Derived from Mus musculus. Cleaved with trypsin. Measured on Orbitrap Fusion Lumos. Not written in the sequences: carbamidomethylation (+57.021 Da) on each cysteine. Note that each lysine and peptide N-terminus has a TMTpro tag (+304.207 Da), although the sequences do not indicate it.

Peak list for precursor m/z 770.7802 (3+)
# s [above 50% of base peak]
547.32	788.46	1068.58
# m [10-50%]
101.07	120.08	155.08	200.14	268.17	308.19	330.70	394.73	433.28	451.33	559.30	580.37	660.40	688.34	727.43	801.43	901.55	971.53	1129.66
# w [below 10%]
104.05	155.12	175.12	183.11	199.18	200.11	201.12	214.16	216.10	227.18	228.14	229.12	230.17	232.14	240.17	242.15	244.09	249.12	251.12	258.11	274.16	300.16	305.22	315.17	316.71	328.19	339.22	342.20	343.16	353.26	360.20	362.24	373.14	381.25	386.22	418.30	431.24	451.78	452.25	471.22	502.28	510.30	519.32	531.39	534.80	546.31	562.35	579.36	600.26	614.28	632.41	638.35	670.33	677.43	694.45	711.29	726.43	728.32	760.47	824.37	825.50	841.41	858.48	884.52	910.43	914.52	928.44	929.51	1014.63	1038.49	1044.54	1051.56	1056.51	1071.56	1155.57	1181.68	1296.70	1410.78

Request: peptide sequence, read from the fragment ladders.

The precursor m/z of 770.7802 at charge 3+ translates to a neutral mass of 2309.319 Da.

With water plus a proton (19.018) as the starting point, the y ladder from the C-terminus reads:
y1 175.12: +156.10 = R
y2 232.14: +57.02 = G
y3 360.20: +128.06 = Q
y4 431.24: +71.04 = A
y5 502.28: +71.04 = A
y6 559.30: +57.02 = G
y7 688.34: +129.04 = E
y8 801.43: +113.09 = L/I
y9 914.52: +113.09 = L/I
y10 971.53: +57.01 = G
y11 1068.58: +97.05 = P
y12 1181.68: +113.10 = L/I
y13 1296.70: +115.02 = D
How far from the last y ion to MH+? 1013.63 = a gap that this step does not resolve

Starting from a proton (1.007), the b series reads from the N-terminus:
b1 362.24: +361.23 = G with the terminal +304.21
b2 433.28: +71.04 = A
b3 547.32: +114.04 = N
b4 660.40: +113.08 = L/I
b5 788.46: +128.06 = Q
b6 901.55: +113.09 = L/I
b7 1014.63: +113.08 = L/I
b8 1129.66: +115.03 = D

The matching sequence is GANIQLLDLPGIIEGAAQGR, which has a calculated mass of 2309.303 Da. Note that the steps do not separate L from I.

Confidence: very high, 99%
Peak annotations: imm. Q 101.07 | internal PG 155.08 | y(1) 175.12 | internal LL-CO 199.18 | internal AQ 200.11 | internal NI-CO 200.14 | internal LD-CO 201.12 | internal IQ-CO 214.16 | internal LL 227.18 | internal NI 228.14 | internal LD 229.12 | y(2) 232.14 | internal IQ 242.15 | internal EGA 258.11 | internal LPG 268.17 | internal IEG 300.16 | cleaved tag 305.22 | internal LLD 342.20 | y(3) 360.20 | b(1) 362.24 | internal LPGI 381.25 | y(4) 431.24 | b(2) 433.28 | y(5) 502.28 | internal PGIIE 510.30 | a(3) 519.32 | y(11)^2 534.80 | b(3) 547.32 | y(6) 559.30 | a(4) 632.41 | b(4) 660.40 | y(7)-H2O 670.33 | y(7) 688.34 | a(5) 760.47 | b(5) 788.46 | y(8) 801.43 | b(6)-NH3 884.52 | b(6) 901.55 | y(9) 914.52 | y(10) 971.53 | b(7) 1014.63 | y(11)-NH3 1051.56 | y(11) 1068.58 | b(8) 1129.66 | y(12) 1181.68 | y(13) 1296.70